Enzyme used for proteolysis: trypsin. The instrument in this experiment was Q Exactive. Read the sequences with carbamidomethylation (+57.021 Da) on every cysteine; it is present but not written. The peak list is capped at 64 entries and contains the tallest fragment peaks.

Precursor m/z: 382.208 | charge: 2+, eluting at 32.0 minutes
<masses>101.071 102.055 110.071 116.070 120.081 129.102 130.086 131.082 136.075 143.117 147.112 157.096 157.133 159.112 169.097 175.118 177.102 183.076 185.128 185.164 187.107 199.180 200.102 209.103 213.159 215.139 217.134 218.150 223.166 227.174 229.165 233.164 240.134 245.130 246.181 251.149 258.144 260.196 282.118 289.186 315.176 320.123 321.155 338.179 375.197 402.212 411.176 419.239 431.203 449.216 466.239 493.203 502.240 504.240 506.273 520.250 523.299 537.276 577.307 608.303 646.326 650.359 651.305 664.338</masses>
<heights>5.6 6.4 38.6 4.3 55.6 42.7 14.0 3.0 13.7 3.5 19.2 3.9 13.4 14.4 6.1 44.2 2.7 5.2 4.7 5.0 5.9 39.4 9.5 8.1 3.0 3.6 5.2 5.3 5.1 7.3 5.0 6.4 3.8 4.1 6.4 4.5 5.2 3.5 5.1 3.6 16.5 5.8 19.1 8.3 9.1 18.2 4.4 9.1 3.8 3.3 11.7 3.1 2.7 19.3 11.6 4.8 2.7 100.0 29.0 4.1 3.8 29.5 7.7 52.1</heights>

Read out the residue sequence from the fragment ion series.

The 2+ precursor at m/z 382.208 corresponds to a neutral mass of 762.401 Da.

Here is the y series, read from the C-terminus and starting from water plus a proton (19.018):
y1 175.118: +156.100 = R
y3 419.239: +244.121 = maybe F + P, or L/I + M; order not shown
y4 506.273: +87.034 = S
y5 577.307: +71.034 = A
y6 664.338: +87.031 = S
Step from the final y ion to the whole peptide (MH+): 99.07 = V

b ladder as read from the N-terminus, with a proton (1.007) as the base:
b2 187.107: +186.100 = maybe S + V; order not shown
b3 258.144: +71.037 = A

Putting the steps together: VSAS[244.121 Da]R. This is not a full sequence.

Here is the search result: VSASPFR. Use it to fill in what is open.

PF weighs 244.121, for the gap of 244.121.
Peptide mass: 762.402 Da (calculated).

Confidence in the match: 95%
Fragment ions:
mz,ion
175.118,y(1)
419.239,y(3)
506.273,y(4)
577.307,y(5)
664.338,y(6)
187.107,b(2)
258.144,b(3)
402.212,y(3)-NH3
646.326,y(6)-H2O
169.097,b(2)-H2O
240.134,b(3)-H2O
159.112,a(2)
120.081,immonium F